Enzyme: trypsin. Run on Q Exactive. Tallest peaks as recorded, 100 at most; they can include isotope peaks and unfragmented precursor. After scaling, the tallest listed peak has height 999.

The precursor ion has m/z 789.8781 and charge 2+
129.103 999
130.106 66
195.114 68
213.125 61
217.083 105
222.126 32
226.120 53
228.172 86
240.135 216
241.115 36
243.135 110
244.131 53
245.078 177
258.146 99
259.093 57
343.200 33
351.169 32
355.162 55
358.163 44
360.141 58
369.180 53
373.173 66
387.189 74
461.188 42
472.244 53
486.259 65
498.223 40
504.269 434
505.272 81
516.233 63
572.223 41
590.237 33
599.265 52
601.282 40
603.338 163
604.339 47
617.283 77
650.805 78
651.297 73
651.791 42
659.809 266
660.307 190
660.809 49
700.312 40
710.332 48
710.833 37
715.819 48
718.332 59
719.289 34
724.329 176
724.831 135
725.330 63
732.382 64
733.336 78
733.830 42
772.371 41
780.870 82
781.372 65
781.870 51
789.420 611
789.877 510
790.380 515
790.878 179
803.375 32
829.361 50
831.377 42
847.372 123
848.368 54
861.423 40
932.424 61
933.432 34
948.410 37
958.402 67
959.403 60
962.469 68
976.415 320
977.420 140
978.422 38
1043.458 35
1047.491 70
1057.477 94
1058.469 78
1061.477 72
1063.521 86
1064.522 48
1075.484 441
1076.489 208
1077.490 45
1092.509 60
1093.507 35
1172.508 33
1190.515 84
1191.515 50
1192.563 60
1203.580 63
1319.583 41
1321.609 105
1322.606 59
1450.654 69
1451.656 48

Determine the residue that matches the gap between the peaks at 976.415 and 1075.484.
A difference of 99.069 is observed; it matches valine (V), residue mass 99.068.

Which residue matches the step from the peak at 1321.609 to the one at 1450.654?
For a gap of 129.045, the match is glutamate (E), with residue mass 129.043.

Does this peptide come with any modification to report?
No, there is none to report.

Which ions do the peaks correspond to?
790.38  p^2+ M+1
789.88  p^2+
1075.48  b(9)
504.27  y(4)
976.42  b(8)
659.81  b(11)^2+
240.14  b(2)-H2O
1076.49  b(9) M+1
660.31  b(11)^2+ M+1
790.88  p^2+ M+2
245.08  DE internal
724.33  b(12)^2+
603.34  y(5)
977.42  b(8) M+1
724.83  b(12)^2+ M+1
847.37  b(7)
243.14  y(2)-H2O
1321.61  y(11)
217.08  DE-CO internal
258.15  b(2)
1057.48  b(9)-H2O
1063.52  y(9)
228.17  VK internal
780.87  p-H2O^2+
505.27  y(4) M+1
650.81  b(11)-H2O^2+
617.28  b(5)
387.19  b(3)
651.30  b(11)-NH3^2+
1047.49  a(9)
1450.65  y(12)
962.47  y(8)
958.40  b(8)-H2O
373.17  KDE internal
781.37  p-H2O^2+ M+1
486.26  y(4)-H2O
732.38  y(6)
516.23  b(4)
725.33  b(12)^2+ M+2
1203.58  b(10)
959.40  b(8)-H2O M+1
1192.56  y(10)
1322.61  y(11) M+1
718.33  b(6)
360.14  EET internal
259.09  EE internal
355.16  KDE-H2O internal
848.37  b(7) M+1
244.13  KD internal
369.18  b(3)-H2O
472.24  EVKD internal
599.27  b(5)-H2O
781.87  p-H2O^2+ M+2
829.36  b(7)-H2O
660.81  b(11)^2+ M+2
1064.52  y(9) M+1
715.82  b(12)-NH3^2+
1451.66  y(12) M+1
604.34  y(5) M+1
1077.49  b(9) M+2
358.16  y(3)-H2O
461.19  EETT internal
700.31  b(6)-H2O
861.42  y(7)
498.22  b(4)-H2O
978.42  b(8) M+2
343.20  VKD internal

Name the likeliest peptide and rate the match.
KEEETTEEVKDEL
Assignment confidence: near certain

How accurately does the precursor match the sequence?
The m/z calculates to 789.8727, so the error is +6.8 ppm.

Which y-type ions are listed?
y4, y5, y6, y7, y8, y9, y10, y11 and y12.